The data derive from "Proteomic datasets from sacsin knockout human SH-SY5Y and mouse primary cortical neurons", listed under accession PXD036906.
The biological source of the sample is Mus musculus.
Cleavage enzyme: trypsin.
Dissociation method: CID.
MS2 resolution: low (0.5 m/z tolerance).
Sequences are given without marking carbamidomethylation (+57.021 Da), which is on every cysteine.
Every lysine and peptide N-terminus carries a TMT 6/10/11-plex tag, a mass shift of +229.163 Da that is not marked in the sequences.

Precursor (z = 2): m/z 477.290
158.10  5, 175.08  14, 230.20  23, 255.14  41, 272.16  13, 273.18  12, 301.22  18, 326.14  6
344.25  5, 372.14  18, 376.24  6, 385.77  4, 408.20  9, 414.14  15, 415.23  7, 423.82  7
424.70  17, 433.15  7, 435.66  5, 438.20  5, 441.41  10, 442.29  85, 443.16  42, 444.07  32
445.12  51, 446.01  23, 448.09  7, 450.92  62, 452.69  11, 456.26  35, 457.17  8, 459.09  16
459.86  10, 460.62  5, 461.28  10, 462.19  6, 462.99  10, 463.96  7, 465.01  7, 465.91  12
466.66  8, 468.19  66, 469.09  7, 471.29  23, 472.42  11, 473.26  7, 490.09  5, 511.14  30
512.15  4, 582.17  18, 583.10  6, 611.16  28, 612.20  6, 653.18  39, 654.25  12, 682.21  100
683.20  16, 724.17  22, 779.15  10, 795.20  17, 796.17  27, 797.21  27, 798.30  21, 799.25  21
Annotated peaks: 175.08 = y1, 272.16 = y2, 326.14 = y3-NH3, 344.25 = a2, 372.14 = b2, 414.14 = y4, 468.19 = precursor-H2O^2, 511.14 = y5, 582.17 = y6, 583.10 = y6 isotope, 611.16 = b5, 612.20 = b5 isotope, 653.18 = y7, 654.25 = y7 isotope, 682.21 = b6, 683.20 = b6 isotope
Peptide call: AAAPAAPR
Conf.: 99%
Next best: none in contention
PTMs: only the fixed ones; Calculated mass: 952.5657 Da; Explained intensity: 32%; Cleavages seen: 7 of 7; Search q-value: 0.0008; Source protein: Tectonic-3 (Tctn3, Q8R2Q6); Protein positions: 361-368; Taxon: Mus musculus